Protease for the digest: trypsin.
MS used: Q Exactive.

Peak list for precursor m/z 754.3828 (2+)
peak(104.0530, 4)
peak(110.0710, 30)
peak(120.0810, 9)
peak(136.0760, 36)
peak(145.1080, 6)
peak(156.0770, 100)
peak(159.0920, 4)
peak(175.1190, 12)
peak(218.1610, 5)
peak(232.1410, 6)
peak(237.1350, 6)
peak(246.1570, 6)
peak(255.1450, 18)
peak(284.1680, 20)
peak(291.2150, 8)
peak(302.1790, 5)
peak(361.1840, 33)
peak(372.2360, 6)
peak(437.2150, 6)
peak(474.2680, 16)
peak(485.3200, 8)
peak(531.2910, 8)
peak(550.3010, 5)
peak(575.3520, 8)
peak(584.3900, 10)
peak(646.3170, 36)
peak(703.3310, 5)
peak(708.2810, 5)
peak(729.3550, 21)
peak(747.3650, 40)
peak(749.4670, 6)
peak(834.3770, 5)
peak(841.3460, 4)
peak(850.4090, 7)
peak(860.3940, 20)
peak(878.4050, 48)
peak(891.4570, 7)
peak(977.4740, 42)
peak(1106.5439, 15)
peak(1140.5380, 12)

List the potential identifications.
(itraq4)-TDIGDTMVYLVH
Match confidence: very high, 99%

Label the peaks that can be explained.
156.0770 -> y1+ | 255.1450 -> y2+ | 246.1570 -> b1+ | 361.1840 -> b2+ | 474.2680 -> b3+ | 531.2910 -> b4+ | 646.3170 -> b5+ | 747.3650 -> b6+ | 878.4050 -> b7+ | 977.4740 -> b8+ | 1140.5380 -> b9+ | 237.1350 -> y2-H2O+ | 729.3550 -> b6-H2O+ | 860.3940 -> b7-H2O+ | 218.1610 -> a1+ | 850.4090 -> a7+ | 104.0530 -> immonium M | 110.0710 -> immonium H | 136.0760 -> immonium Y | 145.1080 -> cleaved tag